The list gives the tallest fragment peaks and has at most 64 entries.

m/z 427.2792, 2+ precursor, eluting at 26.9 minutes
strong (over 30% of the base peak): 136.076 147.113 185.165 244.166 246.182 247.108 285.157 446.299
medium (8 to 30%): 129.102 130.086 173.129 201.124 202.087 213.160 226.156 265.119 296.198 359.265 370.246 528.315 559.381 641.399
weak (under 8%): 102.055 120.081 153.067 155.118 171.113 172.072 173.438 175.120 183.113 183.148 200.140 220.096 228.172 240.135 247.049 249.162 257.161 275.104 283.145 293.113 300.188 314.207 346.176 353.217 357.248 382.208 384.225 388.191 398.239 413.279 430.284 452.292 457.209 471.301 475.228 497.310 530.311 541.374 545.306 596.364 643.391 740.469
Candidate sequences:
1. LVIGNIPK 99%
PTMs: none
Molecular formula: C40H72N10O10
Calculated mass: 852.5433 Da
Intensity explained: 50%
Organism: Fusobacterium nucleatum
Observed mass: 852.544 Da
Peak assignments: 185.165: a2, 244.166: y2, 285.157: int(IGN), 147.113: y1, 213.160: b2, 129.102: y1-H2O, 641.399: y6, 528.315: y5, 130.086: y1-NH3, 226.156: y2-H2O, 398.239: int(IGNI), 357.248: y3, 384.225: int(VIGN), 740.469: y7, 497.310: b5, 382.208: int(GNIP)

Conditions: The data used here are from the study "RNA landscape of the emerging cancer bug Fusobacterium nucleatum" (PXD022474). The sample was prepared from Fusobacterium nucleatum subsp. nucleatum ATCC 23726. The sample: strain: ATCC 23726. Digestion enzyme: trypsin. Acquisition details: instrument Orbitrap Fusion, fragmentation HCD.